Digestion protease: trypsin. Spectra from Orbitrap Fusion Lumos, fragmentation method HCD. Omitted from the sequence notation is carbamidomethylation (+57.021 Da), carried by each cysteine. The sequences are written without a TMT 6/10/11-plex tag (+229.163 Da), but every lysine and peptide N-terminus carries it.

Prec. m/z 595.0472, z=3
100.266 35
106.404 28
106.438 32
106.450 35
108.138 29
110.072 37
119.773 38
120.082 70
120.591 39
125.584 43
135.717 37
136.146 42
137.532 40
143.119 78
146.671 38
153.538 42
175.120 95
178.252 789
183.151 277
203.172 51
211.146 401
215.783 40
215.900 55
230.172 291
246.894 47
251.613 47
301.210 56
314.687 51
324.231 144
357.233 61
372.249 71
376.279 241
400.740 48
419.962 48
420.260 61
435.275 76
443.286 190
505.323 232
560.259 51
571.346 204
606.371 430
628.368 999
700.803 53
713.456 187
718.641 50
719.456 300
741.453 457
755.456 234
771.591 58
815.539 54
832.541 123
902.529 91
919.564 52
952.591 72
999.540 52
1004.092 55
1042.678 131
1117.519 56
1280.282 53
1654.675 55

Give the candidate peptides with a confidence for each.
AAAQGIPLLLTEK [confident]

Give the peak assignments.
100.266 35 ?
106.404 28 ?
106.438 32 ?
106.450 35 ?
108.138 29 ?
110.072 37 ?
119.773 38 ?
120.082 70 ?
120.591 39 ?
125.584 43 ?
135.717 37 ?
136.146 42 ?
137.532 40 ?
143.119 78 ?
146.671 38 ?
153.538 42 ?
175.120 95 ?
178.252 789 ?
183.151 277 int IP-CO
203.172 51 ?
211.146 401 int IP
215.783 40 ?
215.900 55 ?
230.172 291 cleaved tag
246.894 47 ?
251.613 47 ?
301.210 56 b1
314.687 51 ?
324.231 144 int IPL
357.233 61 ?
372.249 71 b2
376.279 241 y1
400.740 48 ?
419.962 48 ?
420.260 61 ?
435.275 76 ?
443.286 190 b3
505.323 232 y2
560.259 51 ?
571.346 204 b4
606.371 430 y3
628.368 999 b5
700.803 53 ?
713.456 187 a6
718.641 50 ?
719.456 300 y4
741.453 457 b6
755.456 234 ?
771.591 58 ?
815.539 54 ?
832.541 123 y5
902.529 91 ?
919.564 52 ?
952.591 72 ?
999.540 52 ?
1004.092 55 ?
1042.678 131 y7
1117.519 56 ?
1280.282 53 ?
1654.675 55 ?

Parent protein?
Glycoside hydrolase family 18 (Dhaf_4489, B8FWJ2), residues 186 to 198.

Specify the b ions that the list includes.
b1, b2, b3, b4, b5 and b6.

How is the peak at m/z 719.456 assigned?
For m/z 719.456, the assignment is y4: the last 4 residues (LTEK), charge 1+.